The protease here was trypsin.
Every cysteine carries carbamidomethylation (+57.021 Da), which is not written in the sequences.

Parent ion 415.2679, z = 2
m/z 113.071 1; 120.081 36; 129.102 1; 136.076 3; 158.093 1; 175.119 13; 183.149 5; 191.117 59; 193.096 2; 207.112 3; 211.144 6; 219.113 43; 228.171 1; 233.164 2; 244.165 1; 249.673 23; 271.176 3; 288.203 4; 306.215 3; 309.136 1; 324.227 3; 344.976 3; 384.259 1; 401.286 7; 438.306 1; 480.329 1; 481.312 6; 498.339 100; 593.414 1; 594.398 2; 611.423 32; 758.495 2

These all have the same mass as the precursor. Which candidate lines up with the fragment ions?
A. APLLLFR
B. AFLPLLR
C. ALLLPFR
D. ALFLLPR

Candidate B.

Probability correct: 99%
Matched peaks: 175.119 -> y1 | 288.203 -> y2 | 401.286 -> y3 | 498.339 -> y4 | 249.673 -> y4²⁺ | 611.423 -> y5 | 306.215 -> y5²⁺ | 758.495 -> y6 | 219.113 -> b2 | 158.093 -> y1-NH3 | 271.176 -> y2-NH3 | 384.259 -> y3-NH3 | 480.329 -> y4-H2O | 481.312 -> y4-NH3 | 594.398 -> y5-NH3 | 191.117 -> a2 | 183.149 -> int. LP-CO | 211.144 -> int. LP | 324.227 -> int. LPL | 120.081 -> Imm-F